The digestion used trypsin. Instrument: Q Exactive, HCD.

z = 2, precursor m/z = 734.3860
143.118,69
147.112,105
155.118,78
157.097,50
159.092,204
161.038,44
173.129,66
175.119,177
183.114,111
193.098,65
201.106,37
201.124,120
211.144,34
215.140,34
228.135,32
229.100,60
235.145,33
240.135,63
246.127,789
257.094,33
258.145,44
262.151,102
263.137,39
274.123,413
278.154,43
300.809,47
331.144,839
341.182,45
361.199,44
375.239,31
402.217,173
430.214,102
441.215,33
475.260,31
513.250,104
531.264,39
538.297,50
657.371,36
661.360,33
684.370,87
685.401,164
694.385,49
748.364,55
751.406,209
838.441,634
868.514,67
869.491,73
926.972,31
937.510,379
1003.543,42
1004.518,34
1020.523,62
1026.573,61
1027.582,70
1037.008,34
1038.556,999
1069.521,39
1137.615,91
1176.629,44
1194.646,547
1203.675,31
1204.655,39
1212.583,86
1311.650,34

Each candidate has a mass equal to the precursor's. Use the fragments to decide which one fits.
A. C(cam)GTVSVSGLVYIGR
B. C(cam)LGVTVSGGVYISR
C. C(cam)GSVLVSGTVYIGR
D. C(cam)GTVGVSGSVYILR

B: C(cam)LGVTVSGGVYISR. Per candidate, the matched b and y ions number 1 for A, 15 for B, 1 for C and 1 for D.

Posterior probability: 99%
Fragment annotation: int. GV at 157.097 | int. VT-CO at 173.129 | y1 at 175.119 | int. VT-H2O at 183.114 | int. VT at 201.124 | int. VY-CO at 235.145 | int. GVT-H2O at 240.135 | a2 at 246.127 | int. GVT at 258.145 | y2 at 262.151 | int. VY at 263.137 | b2 at 274.123 | b3 at 331.144 | y3 at 375.239 | a4 at 402.217 | b4 at 430.214 | b5-H2O at 513.250 | b5 at 531.264 | y4 at 538.297 | y6 at 694.385 | y7 at 751.406 | y8 at 838.441 | y9 at 937.510 | y10 at 1038.556 | y11 at 1137.615 | y12-H2O at 1176.629 | y12 at 1194.646